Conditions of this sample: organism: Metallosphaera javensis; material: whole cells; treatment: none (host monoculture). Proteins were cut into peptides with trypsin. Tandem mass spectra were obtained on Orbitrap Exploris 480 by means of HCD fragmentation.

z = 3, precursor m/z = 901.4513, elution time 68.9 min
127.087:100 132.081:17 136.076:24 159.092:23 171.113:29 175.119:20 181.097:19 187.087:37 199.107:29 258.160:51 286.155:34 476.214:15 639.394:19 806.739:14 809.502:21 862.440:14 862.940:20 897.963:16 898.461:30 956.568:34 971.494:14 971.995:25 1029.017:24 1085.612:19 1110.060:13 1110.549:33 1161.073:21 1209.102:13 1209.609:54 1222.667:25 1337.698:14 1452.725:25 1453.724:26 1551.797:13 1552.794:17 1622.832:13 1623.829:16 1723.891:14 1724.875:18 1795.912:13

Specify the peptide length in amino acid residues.
It contains 23 residues.

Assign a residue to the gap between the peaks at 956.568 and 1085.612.
The match is glutamate (E): gap 129.044, residue mass 129.043.

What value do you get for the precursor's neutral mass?
From (m/z − 1.00728) × 3 we get 2701.332 Da.

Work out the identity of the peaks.
175.12 y1+ +R, 639.39 y5+, 809.50 y7+ +GI, 956.57 y8+ +F, 1085.61 y9+ +E, 1222.67 y10+ +H, 1337.70 y11+ +D, 1452.73 y12+ +D, 1551.80 y13+ +V, 1622.83 y14+ +A, 1723.89 y15+ +T, 862.44 y15++, 897.96 y16++ +A, 971.49 y17++ +F, 1110.06 y19++ +YN, 1209.10 y21++ +PT, 286.16 b2+ +VW, 258.16 a2+, 171.11 int(AV), 181.10 int(PT-H2O), 199.11 int(PT), 476.21 int(PTYN), 136.08 imm(Y), 159.09 imm(W), 862.94 y15++ isotope, 898.46 y16++ isotope, 972.00 y17++ isotope, 1453.72 y12+ isotope, 1552.79 y13+ isotope, 1623.83 y14+ isotope

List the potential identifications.
- VWPTYNFATAVDDHEFGITHILR (0.99)

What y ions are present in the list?
y1, y5, y7, y8, y9, y10, y11, y12, y13, y14, y15, y16, y17, y19 and y21.